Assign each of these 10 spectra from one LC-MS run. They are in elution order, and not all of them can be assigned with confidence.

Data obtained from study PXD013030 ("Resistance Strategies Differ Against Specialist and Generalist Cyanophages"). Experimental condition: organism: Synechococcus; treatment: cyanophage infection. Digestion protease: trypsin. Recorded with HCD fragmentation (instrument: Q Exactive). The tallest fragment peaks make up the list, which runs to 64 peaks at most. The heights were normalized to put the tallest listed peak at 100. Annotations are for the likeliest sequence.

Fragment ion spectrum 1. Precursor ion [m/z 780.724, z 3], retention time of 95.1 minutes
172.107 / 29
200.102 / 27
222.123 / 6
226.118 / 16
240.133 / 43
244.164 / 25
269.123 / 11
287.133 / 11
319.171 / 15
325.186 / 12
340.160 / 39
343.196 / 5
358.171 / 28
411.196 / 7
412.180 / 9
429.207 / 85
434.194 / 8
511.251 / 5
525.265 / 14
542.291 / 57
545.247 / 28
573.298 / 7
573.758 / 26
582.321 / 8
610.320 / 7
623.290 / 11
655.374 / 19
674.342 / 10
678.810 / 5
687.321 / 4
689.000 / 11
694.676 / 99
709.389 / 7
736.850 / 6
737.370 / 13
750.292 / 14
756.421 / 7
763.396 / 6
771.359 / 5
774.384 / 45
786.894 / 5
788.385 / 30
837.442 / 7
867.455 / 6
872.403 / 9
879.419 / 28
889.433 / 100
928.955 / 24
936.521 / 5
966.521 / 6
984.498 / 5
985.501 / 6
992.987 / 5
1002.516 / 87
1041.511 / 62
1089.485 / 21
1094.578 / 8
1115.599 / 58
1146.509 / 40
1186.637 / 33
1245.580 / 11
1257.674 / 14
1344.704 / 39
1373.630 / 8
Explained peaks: no assignments
Matches: none found

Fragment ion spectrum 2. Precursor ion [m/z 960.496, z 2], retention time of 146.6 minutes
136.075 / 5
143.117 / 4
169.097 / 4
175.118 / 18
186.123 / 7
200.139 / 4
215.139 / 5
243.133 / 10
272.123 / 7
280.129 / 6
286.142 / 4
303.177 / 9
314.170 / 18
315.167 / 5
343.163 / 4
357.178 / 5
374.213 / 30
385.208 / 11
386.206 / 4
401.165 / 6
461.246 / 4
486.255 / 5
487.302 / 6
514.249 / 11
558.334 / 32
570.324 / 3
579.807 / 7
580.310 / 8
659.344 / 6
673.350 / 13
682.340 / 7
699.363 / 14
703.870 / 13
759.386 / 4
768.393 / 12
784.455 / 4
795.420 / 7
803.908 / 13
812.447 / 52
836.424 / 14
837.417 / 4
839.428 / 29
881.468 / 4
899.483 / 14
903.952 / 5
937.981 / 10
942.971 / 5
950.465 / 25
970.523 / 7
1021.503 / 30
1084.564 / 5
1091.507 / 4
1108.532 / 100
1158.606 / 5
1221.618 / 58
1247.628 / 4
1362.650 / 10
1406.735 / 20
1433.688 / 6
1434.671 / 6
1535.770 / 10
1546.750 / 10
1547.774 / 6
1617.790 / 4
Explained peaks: 175.118 y1 +R | 303.177 y2 +Q | 374.213 y3 +A | 487.302 y4 +I | 558.334 y5 +A | 836.424 y7 +YD | 950.465 y8 +N | 1021.503 y9 +A | 1108.532 y10 +S | 1221.618 y11 +L | 1406.735 y12 +K(cam) | 703.870 y12^2 | 1535.770 y13 +E | 768.393 y13^2 | 803.908 y14^2 +A | 839.428 y15^2 +A | 903.952 y16^2 +E | 243.133 b2 +LE | 314.170 b3 +A | 385.208 b4 +A | 514.249 b5 +E | 699.363 b6 +K(cam) | 812.447 b7 +L | 899.483 b8 +S | 970.523 b9 +A | 1084.564 b10 +N | 1247.628 b11 +Y | 1362.650 b12 +D | 1433.688 b13 +A | 1091.507 y10-NH3 | 759.386 y13-H2O^2 | 682.340 b6-NH3 | 795.420 b7-NH3 | 881.468 b8-H2O | 215.139 a2 | 486.255 a5 | 784.455 a7 | 272.123 internal EAA | 315.167 internal EK(cam) | 401.165 internal EAAE | 136.075 Y immonium
Matches: {"LEAAEK(cam)LSANYDAIAQR": "very likely, 90%"}
Share of listed intensity explained: 83%
Backbone bonds with an ion: 16 of 16

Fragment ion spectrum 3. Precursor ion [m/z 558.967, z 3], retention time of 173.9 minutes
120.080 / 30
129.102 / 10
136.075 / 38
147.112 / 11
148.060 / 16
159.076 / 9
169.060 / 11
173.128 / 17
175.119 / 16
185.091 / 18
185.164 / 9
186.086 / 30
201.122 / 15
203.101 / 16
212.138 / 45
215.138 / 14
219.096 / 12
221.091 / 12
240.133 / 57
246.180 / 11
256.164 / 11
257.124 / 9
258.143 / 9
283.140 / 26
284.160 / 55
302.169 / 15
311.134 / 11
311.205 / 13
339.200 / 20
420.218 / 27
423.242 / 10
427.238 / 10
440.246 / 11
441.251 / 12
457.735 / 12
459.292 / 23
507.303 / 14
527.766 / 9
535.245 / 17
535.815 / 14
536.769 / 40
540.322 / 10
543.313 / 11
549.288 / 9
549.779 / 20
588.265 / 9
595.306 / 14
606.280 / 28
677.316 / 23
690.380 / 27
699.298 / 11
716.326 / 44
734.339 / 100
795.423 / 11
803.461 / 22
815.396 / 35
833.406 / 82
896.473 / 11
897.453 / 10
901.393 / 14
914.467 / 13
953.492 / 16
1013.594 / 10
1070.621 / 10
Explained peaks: no assignments
Matches: none found

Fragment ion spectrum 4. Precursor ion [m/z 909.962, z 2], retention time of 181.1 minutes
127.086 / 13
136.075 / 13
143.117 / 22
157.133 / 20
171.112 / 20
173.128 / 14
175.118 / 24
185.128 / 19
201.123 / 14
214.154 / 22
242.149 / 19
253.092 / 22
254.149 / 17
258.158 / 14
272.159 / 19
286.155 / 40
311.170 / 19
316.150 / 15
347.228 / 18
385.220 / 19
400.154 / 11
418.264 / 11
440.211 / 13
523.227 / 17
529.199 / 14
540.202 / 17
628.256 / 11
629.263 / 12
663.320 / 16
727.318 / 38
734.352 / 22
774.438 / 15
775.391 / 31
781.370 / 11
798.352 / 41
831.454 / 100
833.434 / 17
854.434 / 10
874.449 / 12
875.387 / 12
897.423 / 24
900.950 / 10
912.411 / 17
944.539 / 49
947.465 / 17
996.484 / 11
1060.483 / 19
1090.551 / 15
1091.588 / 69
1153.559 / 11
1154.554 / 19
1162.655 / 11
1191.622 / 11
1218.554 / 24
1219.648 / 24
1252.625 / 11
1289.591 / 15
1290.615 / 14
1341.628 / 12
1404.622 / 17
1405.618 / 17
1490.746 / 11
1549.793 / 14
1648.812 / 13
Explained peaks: 347.228 y3 +SLK | 418.264 y4 +A | 774.438 y8 | 831.454 y9 +G | 944.539 y10 +I | 1490.746 y16 | 1648.812 y18 +SA | 874.449 y19^2 +V | 171.112 b2 +AV | 875.387 b10 | 311.170 b4-H2O | 143.117 a2 | 900.950 parent-H2O^2 | 254.149 internal LAS-H2O | 272.159 internal LAS
Matches: {"AVSAD(-h2o)SSGAFIGGGELASLK": "toss-up, 40%", "AVSADS(-h2o)SGAFIGGGELASLK": "long shot, 20%", "AVSADSS(-h2o)GAFIGGGELASLK": "long shot, 20%", "AVS(-h2o)ADSSGAFIGGGELASLK": "long shot, 5%"}

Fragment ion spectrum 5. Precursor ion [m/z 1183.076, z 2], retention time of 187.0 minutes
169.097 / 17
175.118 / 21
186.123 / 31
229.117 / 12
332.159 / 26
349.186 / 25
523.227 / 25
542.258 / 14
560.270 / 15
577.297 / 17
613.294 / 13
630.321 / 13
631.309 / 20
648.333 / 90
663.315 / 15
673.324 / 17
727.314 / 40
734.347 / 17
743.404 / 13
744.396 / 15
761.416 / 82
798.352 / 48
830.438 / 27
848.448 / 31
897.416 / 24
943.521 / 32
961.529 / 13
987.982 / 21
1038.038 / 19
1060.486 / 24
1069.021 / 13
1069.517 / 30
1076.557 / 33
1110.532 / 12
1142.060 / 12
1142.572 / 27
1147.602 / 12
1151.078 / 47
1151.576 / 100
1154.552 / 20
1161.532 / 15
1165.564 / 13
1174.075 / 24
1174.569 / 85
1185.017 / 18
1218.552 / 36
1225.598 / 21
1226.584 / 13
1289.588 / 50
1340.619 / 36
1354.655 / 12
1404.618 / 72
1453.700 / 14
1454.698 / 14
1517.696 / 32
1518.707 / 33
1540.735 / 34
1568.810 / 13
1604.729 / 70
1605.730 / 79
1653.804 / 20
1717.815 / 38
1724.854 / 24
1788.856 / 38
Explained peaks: 175.118 y1 +R | 523.227 y4 +SNM(ox) | 727.314 y6 +GF | 798.352 y7 +A | 897.416 y8 +V | 1060.486 y9 +Y | 1161.532 y10 +T | 1218.552 y11 +G | 1289.588 y12 +A | 1404.618 y13 +D | 1517.696 y14 +I | 1604.729 y15 +S | 1717.815 y16 +L | 1788.856 y17 +A | 1069.021 y19^2 +YK(cam) | 229.117 b2 +EV | 577.297 b4 +YK(cam) | 648.333 b5 +A | 761.416 b6 +L | 848.448 b7 +S | 961.529 b8 +I | 1076.557 b9 +D | 1147.602 b10 +A | 663.315 y6-CH4SO | 1154.552 y11-CH4SO | 1225.598 y12-CH4SO | 1340.619 y13-CH4SO | 1453.700 y14-CH4SO | 1540.735 y15-CH4SO | 1724.854 y17-CH4SO | 560.270 b4-NH3 | 630.321 b5-H2O | 631.309 b5-NH3 | 743.404 b6-H2O | 744.396 b6-NH3 | 830.438 b7-H2O | 943.521 b8-H2O | 1151.078 parent-CH4SO^2 | 1174.075 parent-H2O^2 | 1174.569 parent-NH3^2 | 349.186 internal YK(cam) | 1069.517 y19^2 iso1 | 1151.576 parent-CH4SO^2 iso1 | 1454.698 y14-CH4SO iso1 | 1518.707 y14 iso1 | 1605.730 y15 iso1
Matches: {"EVYK(cam)ALSIDAGTYVAGFSNM(ox)R": "likely, 70%"}

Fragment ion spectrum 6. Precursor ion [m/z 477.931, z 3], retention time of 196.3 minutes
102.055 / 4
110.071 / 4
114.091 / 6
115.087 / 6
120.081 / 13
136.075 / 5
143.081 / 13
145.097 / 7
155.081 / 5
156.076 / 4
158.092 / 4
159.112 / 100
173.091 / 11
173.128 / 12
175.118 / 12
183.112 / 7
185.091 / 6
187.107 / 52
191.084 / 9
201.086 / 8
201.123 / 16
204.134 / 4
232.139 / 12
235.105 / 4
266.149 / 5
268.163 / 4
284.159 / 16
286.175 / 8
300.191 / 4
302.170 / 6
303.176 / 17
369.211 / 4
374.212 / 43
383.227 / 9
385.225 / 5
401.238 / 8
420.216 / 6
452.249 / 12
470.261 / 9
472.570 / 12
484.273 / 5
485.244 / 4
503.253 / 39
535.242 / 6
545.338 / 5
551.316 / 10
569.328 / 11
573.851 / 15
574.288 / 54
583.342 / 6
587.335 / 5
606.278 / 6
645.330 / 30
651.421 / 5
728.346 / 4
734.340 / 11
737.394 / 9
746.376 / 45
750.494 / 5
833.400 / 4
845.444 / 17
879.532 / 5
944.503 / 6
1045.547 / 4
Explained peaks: no assignments
Matches: not identified

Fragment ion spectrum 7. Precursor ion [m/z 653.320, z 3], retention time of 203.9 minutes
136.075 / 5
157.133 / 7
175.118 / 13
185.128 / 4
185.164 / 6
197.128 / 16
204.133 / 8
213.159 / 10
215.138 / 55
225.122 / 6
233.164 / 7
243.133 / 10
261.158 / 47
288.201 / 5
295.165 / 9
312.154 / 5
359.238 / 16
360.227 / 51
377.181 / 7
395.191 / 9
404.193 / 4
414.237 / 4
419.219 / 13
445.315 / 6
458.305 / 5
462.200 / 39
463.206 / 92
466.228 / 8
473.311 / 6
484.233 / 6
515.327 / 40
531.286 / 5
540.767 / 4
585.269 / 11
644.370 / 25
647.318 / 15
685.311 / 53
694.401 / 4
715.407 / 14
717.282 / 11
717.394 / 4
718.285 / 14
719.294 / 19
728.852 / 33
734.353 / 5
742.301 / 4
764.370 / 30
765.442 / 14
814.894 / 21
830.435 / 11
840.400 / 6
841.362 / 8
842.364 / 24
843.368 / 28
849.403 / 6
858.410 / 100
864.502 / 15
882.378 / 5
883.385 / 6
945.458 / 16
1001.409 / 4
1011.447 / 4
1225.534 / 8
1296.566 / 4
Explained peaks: 175.118 y1 +R | 288.201 y2 +L | 359.238 y3 +A | 458.305 y4 +V | 515.327 y5 +G | 715.407 y7 +EA | 830.435 y8 +D | 540.767 y10^2 +LD(na) | 647.318 y12^2 +NV | 728.852 y13^2 +Y | 764.370 y14^2 +A | 814.894 y15^2 +T | 858.410 y16^2 +S | 243.133 b2 +EI | 849.403 y16-H2O^2 | 225.122 b2-H2O | 312.154 b3-H2O | 1225.534 b11-H2O | 215.138 a2 | 377.181 internal YNV | 136.075 Y immonium
Matches: {"EISTAYNVLDDEAGVALR, carrying a sodium ion in place of a proton (+21.982 Da) at an undetermined site": "very likely, 85%", "EISTAYNVLDDAEGVALR with a sodium ion in place of a proton (+21.982 Da) (unlocalised)": "long shot, 5%"}

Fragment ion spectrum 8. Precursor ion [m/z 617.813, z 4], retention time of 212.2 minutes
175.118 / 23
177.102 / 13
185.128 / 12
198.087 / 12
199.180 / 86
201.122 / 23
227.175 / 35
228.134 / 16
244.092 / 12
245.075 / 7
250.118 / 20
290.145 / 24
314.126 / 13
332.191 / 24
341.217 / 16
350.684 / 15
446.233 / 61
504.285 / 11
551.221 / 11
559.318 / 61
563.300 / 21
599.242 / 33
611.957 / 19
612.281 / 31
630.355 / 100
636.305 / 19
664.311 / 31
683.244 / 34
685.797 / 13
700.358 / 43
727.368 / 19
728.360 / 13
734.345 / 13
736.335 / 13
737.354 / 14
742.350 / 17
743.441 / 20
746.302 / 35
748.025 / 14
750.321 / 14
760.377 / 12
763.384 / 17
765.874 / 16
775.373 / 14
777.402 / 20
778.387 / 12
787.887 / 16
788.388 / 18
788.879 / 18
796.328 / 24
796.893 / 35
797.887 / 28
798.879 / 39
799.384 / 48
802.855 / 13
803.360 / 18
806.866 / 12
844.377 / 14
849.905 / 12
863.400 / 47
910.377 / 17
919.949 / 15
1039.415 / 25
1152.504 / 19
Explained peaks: 332.191 y3 +GQK | 446.233 y4 +N | 559.318 y5 +I | 630.355 y6 +A | 743.441 y7 +L | 796.893 y16^2 | 227.175 b2 +LI | 341.217 b3 +N | 664.311 b5 +YC(cam) | 787.887 y16-H2O^2 | 788.388 y16-NH3^2 | 199.180 a2
Matches: {"LINYC(cam)LVTGGTGPLDELAINGQK + a sodium ion in place of a proton (+21.982 Da) (site open)": "very likely, 90%"}

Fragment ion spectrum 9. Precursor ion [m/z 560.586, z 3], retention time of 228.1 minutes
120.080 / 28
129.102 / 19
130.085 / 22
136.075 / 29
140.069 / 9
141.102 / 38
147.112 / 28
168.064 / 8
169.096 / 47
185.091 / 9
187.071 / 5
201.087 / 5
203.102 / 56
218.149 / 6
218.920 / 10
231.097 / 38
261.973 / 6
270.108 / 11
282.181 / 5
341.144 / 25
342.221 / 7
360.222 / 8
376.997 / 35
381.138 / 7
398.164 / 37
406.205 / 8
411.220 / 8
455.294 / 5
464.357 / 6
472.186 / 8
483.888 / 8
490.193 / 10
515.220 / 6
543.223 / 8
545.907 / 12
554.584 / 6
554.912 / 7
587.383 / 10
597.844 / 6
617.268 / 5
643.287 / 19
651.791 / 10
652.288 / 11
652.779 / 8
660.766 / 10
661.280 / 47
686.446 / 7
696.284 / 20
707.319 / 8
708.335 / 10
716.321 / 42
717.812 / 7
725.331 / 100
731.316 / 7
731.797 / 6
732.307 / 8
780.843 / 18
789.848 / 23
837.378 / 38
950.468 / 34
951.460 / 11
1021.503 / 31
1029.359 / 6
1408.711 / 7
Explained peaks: 147.112 y1 +K | 218.149 y2 +A | 360.222 y4 +AA | 951.460 y9 | 651.791 y12^2 +D(ca)VV | 725.331 y13^2 +F | 483.888 y13^3 | 789.848 y14^2 +E | 231.097 b2 +TE | 129.102 y1-H2O | 130.085 y1-NH3 | 643.287 y12-NH3^2 | 716.321 y13-H2O^2 | 780.843 y14-H2O^2 | 203.102 a2 | 554.584 parent-H2O^3 | 554.912 parent-NH3^3 | 120.080 F immonium | 652.288 y12^2 iso1
Matches: {"TEFDVVLESFDAAAK and a calcium ion in place of two protons (+37.947 Da), position not fixed by the fragments": "very likely, 90%"}

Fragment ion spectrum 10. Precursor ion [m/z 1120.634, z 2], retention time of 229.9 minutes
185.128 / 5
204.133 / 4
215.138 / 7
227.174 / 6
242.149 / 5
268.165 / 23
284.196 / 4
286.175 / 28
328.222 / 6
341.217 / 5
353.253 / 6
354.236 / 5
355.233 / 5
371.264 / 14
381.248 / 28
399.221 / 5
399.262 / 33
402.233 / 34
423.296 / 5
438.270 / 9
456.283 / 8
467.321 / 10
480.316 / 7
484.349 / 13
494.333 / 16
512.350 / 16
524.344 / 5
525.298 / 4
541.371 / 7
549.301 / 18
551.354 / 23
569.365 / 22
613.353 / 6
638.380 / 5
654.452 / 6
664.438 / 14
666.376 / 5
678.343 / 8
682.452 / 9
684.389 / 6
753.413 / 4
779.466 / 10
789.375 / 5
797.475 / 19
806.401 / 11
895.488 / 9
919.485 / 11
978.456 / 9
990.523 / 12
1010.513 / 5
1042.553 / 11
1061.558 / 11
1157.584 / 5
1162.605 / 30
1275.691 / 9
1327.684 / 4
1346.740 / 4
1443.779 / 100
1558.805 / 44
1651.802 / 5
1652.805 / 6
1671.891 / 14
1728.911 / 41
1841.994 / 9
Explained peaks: no assignments
Matches: unknown